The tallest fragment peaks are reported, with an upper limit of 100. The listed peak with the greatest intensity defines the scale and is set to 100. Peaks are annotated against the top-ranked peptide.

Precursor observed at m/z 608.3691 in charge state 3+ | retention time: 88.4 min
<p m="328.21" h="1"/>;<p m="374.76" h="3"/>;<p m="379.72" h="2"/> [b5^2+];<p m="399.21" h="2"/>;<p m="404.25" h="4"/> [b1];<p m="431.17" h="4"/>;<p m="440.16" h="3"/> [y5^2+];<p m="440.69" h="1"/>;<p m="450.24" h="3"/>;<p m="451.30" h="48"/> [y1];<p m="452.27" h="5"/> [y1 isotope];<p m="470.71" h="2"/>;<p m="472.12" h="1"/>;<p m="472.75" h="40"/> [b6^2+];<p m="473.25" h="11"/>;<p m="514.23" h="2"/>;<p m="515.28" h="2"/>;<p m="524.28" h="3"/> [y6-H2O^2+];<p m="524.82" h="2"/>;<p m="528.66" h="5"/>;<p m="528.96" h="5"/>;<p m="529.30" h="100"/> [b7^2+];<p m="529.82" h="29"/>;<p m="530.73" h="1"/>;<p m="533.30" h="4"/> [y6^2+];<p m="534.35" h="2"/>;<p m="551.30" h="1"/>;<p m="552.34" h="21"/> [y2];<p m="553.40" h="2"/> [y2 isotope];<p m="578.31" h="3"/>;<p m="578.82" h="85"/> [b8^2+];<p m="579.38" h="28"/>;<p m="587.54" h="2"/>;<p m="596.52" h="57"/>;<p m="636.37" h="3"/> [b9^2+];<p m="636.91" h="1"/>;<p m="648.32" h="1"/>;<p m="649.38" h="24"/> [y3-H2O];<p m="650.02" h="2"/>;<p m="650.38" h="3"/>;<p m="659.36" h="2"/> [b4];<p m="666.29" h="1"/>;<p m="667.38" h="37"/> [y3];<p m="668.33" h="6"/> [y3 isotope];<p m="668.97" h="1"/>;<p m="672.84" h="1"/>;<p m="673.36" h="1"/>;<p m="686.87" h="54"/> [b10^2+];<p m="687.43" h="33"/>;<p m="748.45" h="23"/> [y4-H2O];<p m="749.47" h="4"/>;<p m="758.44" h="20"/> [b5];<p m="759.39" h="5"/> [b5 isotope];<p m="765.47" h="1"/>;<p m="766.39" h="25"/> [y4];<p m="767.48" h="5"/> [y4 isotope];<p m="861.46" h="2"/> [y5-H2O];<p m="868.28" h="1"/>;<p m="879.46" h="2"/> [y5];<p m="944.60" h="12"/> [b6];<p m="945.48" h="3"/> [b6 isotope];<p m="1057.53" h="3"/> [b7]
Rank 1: [+304.2071]-VPSAVWIVDTK[+304.2071]
Posterior probability: 0.99
Other possibilities: none close
Elemental formula: C73[13C]14H141N15[15N]4O22 | Theoretical neutral mass: 1822.0850 Da | Error: +0.3 ppm | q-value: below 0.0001 | From protein: Small ribosomal subunit protein uS2 (rpsB, A0A291QG86)

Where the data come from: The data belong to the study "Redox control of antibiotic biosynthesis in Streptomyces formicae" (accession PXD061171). Species sampled: Streptomyces formicae. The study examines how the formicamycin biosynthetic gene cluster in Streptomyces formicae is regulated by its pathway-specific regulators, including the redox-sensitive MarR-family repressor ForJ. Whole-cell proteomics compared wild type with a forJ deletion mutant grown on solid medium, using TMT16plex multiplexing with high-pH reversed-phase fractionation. Sample conditions: material: whole-cell biomass; medium: SFM agar; time: 5 days growth. Digestion protease: trypsin. Data were collected with CID fragmentation on Orbitrap Eclipse. The fragment scans are low resolution (about ±0.5 m/z).